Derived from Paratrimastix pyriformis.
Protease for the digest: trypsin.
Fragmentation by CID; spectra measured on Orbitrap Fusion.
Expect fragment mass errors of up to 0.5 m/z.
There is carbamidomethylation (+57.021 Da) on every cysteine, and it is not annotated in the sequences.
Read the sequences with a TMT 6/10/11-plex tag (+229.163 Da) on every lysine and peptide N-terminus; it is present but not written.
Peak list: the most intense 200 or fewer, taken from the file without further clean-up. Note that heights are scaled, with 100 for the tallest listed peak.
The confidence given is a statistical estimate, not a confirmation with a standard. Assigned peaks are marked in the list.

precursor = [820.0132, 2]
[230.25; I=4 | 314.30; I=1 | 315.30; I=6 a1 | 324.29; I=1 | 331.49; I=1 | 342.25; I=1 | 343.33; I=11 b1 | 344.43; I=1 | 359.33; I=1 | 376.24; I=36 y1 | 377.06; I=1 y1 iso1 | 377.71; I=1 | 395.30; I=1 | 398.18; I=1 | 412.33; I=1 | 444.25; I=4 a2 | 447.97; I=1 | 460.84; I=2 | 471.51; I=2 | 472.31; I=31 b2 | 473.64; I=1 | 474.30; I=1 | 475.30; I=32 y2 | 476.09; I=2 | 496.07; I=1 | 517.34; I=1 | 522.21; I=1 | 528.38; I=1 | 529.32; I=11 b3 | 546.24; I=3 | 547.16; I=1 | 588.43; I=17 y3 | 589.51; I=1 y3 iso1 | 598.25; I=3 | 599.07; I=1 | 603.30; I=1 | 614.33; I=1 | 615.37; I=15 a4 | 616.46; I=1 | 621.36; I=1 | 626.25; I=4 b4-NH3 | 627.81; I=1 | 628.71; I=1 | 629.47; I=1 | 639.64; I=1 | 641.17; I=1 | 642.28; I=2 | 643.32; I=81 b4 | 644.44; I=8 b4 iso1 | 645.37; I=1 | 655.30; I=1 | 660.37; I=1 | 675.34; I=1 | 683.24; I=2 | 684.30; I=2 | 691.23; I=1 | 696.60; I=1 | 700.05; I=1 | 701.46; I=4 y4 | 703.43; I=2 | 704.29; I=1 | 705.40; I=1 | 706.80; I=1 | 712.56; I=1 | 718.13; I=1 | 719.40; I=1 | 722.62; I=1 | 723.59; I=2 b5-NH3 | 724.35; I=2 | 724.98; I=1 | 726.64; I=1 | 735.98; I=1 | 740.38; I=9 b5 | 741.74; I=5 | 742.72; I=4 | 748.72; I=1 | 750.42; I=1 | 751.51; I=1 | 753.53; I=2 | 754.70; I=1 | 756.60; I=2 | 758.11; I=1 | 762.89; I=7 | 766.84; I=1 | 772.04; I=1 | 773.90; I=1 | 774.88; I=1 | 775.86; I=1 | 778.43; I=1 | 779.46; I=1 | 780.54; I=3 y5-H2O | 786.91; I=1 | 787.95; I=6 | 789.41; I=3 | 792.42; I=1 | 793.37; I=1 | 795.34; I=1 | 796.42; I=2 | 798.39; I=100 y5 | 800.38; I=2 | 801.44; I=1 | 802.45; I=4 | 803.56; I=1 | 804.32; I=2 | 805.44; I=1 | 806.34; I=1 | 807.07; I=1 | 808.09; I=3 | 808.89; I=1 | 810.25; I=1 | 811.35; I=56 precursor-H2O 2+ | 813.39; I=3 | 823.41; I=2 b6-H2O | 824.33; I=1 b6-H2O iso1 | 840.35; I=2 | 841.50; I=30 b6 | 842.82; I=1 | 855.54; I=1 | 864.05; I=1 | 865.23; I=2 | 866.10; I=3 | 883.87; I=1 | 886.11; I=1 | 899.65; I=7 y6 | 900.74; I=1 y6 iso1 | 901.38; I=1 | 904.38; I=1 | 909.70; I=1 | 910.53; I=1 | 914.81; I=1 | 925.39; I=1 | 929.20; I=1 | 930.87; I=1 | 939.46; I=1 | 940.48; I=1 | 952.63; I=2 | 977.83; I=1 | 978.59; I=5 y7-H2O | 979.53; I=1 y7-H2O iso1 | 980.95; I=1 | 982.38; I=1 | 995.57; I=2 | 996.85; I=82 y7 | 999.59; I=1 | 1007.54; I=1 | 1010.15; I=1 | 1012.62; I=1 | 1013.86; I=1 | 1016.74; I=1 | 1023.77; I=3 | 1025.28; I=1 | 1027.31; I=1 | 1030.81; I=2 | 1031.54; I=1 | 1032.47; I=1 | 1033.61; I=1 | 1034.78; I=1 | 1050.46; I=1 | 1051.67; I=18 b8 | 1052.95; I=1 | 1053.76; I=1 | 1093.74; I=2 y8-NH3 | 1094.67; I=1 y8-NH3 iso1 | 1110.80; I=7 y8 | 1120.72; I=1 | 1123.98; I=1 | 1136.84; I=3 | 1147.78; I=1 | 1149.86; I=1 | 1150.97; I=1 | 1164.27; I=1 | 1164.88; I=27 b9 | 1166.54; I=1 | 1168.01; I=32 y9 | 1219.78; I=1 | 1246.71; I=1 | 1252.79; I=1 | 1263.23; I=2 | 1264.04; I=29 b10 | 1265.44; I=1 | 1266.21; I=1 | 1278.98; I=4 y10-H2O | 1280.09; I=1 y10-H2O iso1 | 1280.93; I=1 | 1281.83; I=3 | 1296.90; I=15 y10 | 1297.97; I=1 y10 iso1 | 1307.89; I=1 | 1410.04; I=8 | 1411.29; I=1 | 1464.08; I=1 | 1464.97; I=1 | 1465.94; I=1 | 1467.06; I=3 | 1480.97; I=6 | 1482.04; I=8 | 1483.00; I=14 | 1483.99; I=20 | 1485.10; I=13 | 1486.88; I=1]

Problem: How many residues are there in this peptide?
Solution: Peptide length = 11 residues.

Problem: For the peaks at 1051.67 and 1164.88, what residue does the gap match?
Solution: A gap of 113.21 fits leucine or isoleucine (L/I), residue mass 113.08.

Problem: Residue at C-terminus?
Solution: Lysine (K).

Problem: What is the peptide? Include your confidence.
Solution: LEGNPTPLIVK
How sure: 0.99

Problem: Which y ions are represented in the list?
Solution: y1, y2, y3, y4, y5, y6, y7, y8, y9 and y10.